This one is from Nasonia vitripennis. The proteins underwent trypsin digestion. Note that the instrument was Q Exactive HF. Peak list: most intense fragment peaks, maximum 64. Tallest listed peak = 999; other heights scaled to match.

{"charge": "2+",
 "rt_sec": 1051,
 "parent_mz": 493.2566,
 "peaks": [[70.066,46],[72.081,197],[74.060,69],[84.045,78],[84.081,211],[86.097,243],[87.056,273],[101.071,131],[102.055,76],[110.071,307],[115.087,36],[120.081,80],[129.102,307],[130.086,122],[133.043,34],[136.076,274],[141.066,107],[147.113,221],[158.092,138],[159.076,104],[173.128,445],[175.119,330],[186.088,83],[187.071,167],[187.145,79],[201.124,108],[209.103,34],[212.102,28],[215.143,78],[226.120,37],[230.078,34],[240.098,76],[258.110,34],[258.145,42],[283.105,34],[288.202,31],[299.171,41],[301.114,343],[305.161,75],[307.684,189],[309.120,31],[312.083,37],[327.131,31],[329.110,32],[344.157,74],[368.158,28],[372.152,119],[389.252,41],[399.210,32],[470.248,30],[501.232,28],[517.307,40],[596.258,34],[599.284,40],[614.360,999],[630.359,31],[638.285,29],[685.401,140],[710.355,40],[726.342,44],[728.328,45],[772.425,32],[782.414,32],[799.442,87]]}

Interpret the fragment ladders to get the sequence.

The precursor ion at m/z 493.2566 carries charge 2+, so its neutral mass is 984.499 Da.

y series from the C-terminal end, starting value H2O + H+ (19.018):
y1 175.119: +156.101 = R
y2 288.202: +113.083 = L/I
y3 389.252: +101.050 = T
y4 517.307: +128.055 = Q
y5 614.360: +97.053 = P
y6 685.401: +71.041 = A
y7 799.442: +114.041 = N
Last y ion to whole peptide (MH+): 186.06 = maybe W, or A + D, or E + G; order not shown

b ladder, read from the N-terminal end, beginning with a proton (1.007):
b(n) 187.071: +186.064 = maybe W, or A + D, or E + G; order not shown
b(n) 301.114: +114.043 = N
b(n) 372.152: +71.038 = A

That gives [186.064]NAPQTLR; these steps do not settle the rest. Any L could be I.

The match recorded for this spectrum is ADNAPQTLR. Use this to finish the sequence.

Gap 186.064 -> AD (186.064)
Total: 984.499 Da calculated, 984.499 Da from the precursor.

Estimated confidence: very high
Interpreted peaks:
ion	m/z
imm P	70.07
imm T	74.06
imm Q-NH3	84.05
imm L/I	86.10
imm N	87.06
imm Q	101.07
y1-NH3	158.09
a2	159.08
y1	175.12
internal NA	186.09
b2	187.07
internal PQ	226.12
internal DN	230.08
b3-H2O	283.11
y2	288.20
y5-NH3++	299.17
b3	301.11
y5++	307.68
a4	344.16
b4	372.15
y3	389.25
y4	517.31
y5	614.36
y6	685.40
y7-NH3	782.41
y7	799.44